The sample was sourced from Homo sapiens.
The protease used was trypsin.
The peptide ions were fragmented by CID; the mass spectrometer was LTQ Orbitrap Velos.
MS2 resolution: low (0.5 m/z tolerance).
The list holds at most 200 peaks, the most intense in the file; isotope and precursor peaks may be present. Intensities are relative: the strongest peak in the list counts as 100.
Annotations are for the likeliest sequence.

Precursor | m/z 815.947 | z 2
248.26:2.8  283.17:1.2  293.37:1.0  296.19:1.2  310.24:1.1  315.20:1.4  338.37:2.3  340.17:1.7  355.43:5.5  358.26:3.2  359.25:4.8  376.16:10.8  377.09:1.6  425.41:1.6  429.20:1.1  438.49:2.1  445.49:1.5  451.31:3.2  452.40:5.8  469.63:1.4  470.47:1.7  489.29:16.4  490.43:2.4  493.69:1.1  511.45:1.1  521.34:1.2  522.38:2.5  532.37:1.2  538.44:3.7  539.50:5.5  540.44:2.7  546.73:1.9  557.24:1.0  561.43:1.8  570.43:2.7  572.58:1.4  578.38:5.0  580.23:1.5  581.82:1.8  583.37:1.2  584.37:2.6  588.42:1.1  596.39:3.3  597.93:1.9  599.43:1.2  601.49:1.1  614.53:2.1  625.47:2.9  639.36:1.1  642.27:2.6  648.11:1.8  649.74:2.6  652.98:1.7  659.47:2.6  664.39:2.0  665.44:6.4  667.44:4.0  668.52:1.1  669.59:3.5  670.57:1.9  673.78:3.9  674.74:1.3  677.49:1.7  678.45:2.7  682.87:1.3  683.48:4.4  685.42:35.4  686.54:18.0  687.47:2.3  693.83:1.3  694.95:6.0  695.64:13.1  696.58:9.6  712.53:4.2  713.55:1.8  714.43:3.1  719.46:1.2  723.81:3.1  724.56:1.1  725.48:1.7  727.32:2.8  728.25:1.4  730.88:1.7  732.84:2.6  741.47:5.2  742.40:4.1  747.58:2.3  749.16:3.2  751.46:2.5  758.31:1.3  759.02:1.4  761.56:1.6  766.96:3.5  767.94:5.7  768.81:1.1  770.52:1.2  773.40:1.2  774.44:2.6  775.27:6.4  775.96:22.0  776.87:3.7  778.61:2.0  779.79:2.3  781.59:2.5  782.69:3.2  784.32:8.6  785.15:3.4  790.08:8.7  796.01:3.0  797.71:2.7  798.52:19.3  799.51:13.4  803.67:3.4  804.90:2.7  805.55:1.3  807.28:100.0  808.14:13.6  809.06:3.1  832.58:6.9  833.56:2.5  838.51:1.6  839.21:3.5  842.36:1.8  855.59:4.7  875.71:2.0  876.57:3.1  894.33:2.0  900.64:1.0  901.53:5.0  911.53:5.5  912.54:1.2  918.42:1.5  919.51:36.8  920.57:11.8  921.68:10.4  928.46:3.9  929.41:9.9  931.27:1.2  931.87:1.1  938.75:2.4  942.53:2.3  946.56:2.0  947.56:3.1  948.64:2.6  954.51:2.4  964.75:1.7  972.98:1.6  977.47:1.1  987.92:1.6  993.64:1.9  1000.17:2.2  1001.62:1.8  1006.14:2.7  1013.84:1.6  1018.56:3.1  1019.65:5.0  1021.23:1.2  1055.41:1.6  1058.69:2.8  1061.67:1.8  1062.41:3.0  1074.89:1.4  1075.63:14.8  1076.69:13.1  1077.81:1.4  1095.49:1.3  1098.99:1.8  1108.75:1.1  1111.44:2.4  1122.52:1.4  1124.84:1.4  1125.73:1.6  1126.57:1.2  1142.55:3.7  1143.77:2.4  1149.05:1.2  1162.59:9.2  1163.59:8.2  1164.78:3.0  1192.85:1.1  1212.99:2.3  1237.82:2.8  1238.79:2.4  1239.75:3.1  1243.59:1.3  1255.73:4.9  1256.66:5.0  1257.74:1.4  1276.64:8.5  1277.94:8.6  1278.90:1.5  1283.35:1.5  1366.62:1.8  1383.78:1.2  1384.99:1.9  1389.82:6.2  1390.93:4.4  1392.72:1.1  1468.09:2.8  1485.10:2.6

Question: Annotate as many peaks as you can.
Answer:
y2	248.26
y3	376.16
y4	489.29
y6	685.42
y8	919.51
y9	1018.56
y10	1075.63
y11	1162.59
y12	1276.64
y13	1389.82
y13²⁺	695.64
b7	712.53
b11	1142.55
b12	1255.73
y3-H2O	358.26
y5-H2O	570.43
y6-H2O	667.44
y8-H2O	901.53
b4-H2O	451.31
b6-NH3	596.39
b9-H2O	928.46
b9-NH3	929.41
parent-H2O²⁺	807.28
y3 M+1	377.09
y4 M+1	490.43
y6-H2O M+1	668.52
y6 M+1	686.54
b7 M+1	713.55
y8 M+1	920.57
y11 M+1	1163.59
y13 M+1	1390.93

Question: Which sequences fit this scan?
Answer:
1. QLLNSGVSM(ox)PVIQTK, probability 99%

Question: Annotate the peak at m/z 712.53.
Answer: The signal at m/z 712.53 corresponds to b7, namely the first 7 residues (QLLNSGV), charge 1+.

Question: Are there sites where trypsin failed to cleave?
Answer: None present.